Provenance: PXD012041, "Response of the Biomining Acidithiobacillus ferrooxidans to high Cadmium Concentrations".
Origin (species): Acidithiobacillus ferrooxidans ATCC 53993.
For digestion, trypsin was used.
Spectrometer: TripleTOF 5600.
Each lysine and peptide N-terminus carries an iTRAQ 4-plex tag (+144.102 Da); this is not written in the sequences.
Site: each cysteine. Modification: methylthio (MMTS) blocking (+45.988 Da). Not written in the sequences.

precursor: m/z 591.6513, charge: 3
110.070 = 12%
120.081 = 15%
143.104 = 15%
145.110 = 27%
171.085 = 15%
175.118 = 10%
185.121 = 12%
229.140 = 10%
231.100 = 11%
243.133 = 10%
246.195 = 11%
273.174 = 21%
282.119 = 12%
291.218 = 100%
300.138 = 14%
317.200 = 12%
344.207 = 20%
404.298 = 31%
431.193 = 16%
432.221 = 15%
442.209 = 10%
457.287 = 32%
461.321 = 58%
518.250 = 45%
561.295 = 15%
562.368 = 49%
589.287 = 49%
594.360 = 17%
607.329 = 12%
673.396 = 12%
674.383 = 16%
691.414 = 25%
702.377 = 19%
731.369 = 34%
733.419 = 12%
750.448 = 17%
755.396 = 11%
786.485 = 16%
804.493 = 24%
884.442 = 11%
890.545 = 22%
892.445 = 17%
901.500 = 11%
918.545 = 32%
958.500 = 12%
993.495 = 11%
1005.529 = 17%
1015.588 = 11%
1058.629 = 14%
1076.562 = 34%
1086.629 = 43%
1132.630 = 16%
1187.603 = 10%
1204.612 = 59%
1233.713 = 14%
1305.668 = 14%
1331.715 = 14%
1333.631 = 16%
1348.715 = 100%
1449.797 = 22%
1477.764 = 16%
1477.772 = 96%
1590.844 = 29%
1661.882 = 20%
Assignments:
whole tag	145.110
y_1+	175.118
y_4+	432.221
b_4+	518.250
a_5+	561.295
b_5+	589.287
b_6+	702.377
y_7+	731.369
y_9+	958.500
Best match: AMGNALLNLGLEDAAR, probability 90%
Elemental formula: C72[13C]3H129N22[15N]O24S
Theoretical neutral mass: 1771.9373 Da
Error: -2.9 ppm
Matched intensity: 15%
Taxon: Acidithiobacillus ferrooxidans
Neutral mass: 1771.932 Da